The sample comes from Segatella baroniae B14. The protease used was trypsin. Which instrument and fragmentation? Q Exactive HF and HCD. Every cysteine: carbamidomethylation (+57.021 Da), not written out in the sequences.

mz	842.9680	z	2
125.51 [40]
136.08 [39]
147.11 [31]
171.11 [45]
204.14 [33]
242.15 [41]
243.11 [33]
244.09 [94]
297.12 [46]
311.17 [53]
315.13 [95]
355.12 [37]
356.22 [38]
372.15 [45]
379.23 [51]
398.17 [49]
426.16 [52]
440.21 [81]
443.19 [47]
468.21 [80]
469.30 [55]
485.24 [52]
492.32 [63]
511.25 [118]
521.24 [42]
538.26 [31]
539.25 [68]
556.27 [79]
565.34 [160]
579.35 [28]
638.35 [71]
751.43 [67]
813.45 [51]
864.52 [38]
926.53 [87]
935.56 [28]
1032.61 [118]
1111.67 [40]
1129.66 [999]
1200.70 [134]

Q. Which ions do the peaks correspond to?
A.
m/z 147.11: y(1)
m/z 204.14: y(2)
m/z 638.35: y(6)
m/z 751.43: y(7)
m/z 864.52: y(8)
m/z 935.56: y(9)
m/z 1032.61: y(10)
m/z 1129.66: y(11)
m/z 565.34: y(11)++
m/z 1200.70: y(12)
m/z 171.11: b(2)
m/z 242.15: b(3)
m/z 485.24: b(5)
m/z 556.27: b(6)
m/z 468.21: b(5)-NH3
m/z 538.26: b(6)-H2O
m/z 539.25: b(6)-NH3
m/z 243.11: internal GAN
m/z 244.09: internal NE
m/z 297.12: internal ANE-H2O
m/z 315.13: internal ANE
m/z 372.15: internal GANE
m/z 379.23: internal PPAI
m/z 492.32: internal PPAII
m/z 579.35: internal PPAIIS

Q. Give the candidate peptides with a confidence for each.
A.
1. LGANEAPPAIISSFLGK	99%